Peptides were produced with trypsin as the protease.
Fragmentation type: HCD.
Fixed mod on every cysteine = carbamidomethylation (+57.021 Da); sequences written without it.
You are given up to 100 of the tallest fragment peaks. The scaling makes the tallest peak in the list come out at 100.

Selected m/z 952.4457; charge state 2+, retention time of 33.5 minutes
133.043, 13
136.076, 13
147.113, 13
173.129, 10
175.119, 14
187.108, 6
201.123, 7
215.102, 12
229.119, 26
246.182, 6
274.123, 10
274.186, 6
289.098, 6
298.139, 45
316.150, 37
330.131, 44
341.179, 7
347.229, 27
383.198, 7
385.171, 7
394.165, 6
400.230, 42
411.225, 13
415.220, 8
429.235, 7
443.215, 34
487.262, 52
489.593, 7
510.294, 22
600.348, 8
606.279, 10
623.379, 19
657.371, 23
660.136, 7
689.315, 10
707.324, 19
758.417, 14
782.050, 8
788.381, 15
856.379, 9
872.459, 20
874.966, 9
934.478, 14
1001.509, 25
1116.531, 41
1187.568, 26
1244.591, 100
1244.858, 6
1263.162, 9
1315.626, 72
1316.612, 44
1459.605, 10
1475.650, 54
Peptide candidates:
* IDSLCAGADENTGLSPQR - very strong
Calculated monoisotopic mass: 1902.8742 Da | Error: +1.4 ppm | Cleavages seen: 15 of 17 | Observed mass: 1902.877 Da
Ion assignments:
* 1244.591 = y12
* 1315.626 = y13
* 1475.650 = y14
* 487.262 = y4
* 298.139 = b3-18
* 400.230 = y3
* 1116.531 = y10
* 316.150 = b3
* 229.119 = b2
* 1187.568 = y11
* 1001.509 = y9
* 657.371 = y6
* 872.459 = y8
* 758.417 = y7
* 175.119 = y1
* 411.225 = b4-18
* 133.043 = C(cam) immonium
* 274.123 = int. LC
* 600.348 = y5
* 201.123 = a2
* 429.235 = b4
* 289.098 = int. CAG